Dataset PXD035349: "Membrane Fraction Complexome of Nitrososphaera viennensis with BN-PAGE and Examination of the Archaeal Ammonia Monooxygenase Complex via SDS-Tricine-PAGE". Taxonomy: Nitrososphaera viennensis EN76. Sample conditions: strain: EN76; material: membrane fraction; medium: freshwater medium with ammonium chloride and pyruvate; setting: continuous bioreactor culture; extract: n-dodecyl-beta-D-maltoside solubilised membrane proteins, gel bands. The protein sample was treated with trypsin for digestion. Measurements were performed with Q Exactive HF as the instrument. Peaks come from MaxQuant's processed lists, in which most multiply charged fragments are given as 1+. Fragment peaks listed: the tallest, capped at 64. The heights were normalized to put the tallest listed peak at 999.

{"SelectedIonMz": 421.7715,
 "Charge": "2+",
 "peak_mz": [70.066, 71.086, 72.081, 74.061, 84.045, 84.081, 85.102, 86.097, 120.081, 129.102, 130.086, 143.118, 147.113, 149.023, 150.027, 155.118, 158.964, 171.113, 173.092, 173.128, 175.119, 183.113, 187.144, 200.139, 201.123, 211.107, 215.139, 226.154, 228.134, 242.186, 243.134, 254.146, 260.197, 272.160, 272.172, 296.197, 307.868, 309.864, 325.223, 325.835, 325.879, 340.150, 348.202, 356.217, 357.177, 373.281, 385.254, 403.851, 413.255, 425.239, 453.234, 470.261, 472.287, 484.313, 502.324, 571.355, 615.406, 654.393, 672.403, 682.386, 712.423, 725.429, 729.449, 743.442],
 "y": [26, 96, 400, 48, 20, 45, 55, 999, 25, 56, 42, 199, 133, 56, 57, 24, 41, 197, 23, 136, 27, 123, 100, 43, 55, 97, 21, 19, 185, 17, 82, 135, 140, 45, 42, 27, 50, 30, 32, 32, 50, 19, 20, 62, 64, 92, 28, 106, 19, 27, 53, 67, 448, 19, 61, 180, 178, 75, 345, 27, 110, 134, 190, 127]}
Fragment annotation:
  86.097 L/I immonium
  729.449 y(6)
  228.134 b(2)
  615.406 y(5)
  260.197 y(2)
  147.113 y(1)
  712.423 y(6)-NH3
  211.107 b(2)-NH3
  373.281 y(3)
  470.261 b(4)
  357.177 int NLE
  356.217 int LEI
  502.324 y(4)
  129.102 y(1)-H2O
  453.234 b(4)-NH3
  84.081 K-NH3 immonium
  200.139 a(2)
  130.086 y(1)-NH3
  84.045 E-H2O immonium
  484.313 y(4)-H2O
  413.255 precursor-NH3++
  242.186 y(2)-H2O
Putative peptide: LNLEILK
Confidence in the match: confident
Runners-up: none
Mods: none
Molecular formula: C39H71N9O11
Calculated monoisotopic mass: 841.5273 Da
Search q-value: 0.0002
Protein match: Carboxypeptidase regulatory-like domain-containing protein (NVIE_014210, A0A060HQ32)
Location: 91-97
Protein's organism: Nitrososphaera viennensis
Order not fixed by the main ion series: none